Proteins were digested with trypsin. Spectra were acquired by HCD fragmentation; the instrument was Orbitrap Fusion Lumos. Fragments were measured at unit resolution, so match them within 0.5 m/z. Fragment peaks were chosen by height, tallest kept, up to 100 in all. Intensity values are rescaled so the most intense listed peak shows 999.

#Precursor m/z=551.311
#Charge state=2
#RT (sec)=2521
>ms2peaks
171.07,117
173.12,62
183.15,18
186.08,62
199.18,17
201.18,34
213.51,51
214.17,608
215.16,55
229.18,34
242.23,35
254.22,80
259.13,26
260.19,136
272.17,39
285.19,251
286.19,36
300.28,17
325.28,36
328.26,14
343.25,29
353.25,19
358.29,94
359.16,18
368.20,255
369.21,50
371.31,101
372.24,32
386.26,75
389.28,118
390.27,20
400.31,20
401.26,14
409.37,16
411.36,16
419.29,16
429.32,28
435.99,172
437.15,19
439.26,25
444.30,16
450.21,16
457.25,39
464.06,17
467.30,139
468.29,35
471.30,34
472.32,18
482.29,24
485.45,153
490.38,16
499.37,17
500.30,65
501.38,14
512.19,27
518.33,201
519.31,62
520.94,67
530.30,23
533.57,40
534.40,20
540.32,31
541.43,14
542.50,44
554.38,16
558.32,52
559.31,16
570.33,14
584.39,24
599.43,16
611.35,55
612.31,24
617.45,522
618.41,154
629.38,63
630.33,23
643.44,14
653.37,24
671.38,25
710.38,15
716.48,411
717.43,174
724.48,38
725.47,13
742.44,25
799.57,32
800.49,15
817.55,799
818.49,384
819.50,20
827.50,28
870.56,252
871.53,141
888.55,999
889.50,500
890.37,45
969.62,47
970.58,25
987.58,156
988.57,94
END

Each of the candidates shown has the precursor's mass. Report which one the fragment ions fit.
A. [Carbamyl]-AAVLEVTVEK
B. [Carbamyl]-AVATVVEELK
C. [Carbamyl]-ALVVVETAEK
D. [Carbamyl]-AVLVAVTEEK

Which one? B, [Carbamyl]-AVATVVEELK. b and y ions matched in the spectrum: 5 for A, 16 for B, 1 for C and 4 for D.

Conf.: high
Fragment ions: 260.19 (y2); 389.28 (y3); 518.33 (y4); 617.45 (y5); 716.48 (y6); 817.55 (y7); 888.55 (y8); 987.58 (y9); 214.17 (b2); 285.19 (b3); 386.26 (b4); 584.39 (b6); 242.23 (y2-H2O); 371.31 (y3-H2O); 500.30 (y4-H2O); 799.57 (y7-H2O); 870.56 (y8-H2O); 435.99 (y8-H2O 2+); 969.62 (y9-H2O); 368.20 (b4-H2O); 467.30 (b5-H2O); 186.08 (a2); 358.29 (a4); 485.45 (b5 or y9-H2O 2+); 369.21 (b4-H2O M+1); 390.27 (y3 M+1); 468.29 (b5-H2O M+1); 519.31 (y4 M+1); 618.41 (y5 M+1); 717.43 (y6 M+1); 818.49 (y7 M+1); 889.50 (y8 M+1); 988.57 (y9 M+1)